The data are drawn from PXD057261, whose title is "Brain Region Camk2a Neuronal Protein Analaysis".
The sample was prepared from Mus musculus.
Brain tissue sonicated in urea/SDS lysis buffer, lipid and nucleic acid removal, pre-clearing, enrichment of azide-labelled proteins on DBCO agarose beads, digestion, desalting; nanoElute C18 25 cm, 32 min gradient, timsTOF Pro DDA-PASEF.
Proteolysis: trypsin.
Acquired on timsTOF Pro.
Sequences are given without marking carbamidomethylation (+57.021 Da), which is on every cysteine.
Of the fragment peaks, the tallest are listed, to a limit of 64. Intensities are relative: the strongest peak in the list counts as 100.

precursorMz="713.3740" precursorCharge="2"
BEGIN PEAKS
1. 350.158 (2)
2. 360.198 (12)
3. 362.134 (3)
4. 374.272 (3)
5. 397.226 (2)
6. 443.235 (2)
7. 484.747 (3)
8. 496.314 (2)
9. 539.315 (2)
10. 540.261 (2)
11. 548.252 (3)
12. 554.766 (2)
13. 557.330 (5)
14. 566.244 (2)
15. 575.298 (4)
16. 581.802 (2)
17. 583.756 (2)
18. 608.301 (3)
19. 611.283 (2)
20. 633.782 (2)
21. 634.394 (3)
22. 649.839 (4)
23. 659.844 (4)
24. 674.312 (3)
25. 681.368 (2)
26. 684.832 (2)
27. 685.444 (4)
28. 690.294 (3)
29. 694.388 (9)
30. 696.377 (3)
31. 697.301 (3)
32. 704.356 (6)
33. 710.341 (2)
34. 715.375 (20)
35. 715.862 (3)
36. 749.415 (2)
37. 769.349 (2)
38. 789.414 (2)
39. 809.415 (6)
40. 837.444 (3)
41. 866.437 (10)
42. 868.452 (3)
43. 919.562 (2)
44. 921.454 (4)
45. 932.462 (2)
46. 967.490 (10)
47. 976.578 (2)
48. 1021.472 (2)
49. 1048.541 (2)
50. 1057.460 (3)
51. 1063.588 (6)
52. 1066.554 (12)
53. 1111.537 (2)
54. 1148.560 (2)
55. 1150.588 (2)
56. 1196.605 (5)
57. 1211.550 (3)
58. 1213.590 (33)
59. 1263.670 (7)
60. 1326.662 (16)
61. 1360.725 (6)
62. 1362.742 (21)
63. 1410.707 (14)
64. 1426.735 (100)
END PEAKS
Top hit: VIM[Oxidation]VTGDHPIT[Formyl]AK
Confidence: 0.55
Alternatives: VIM[Oxidation]VTGDHPITAK[Formyl], probability 0.30
Assignments (best match):
  557.330 y5
  694.388 y6
  809.415 y7
  866.437 y8
  967.490 y9
  1066.554 y10
  1213.590 y11
  1326.662 y12
  360.198 b3
  539.315 y5-18
  1048.541 y10-18
  496.314 b5-64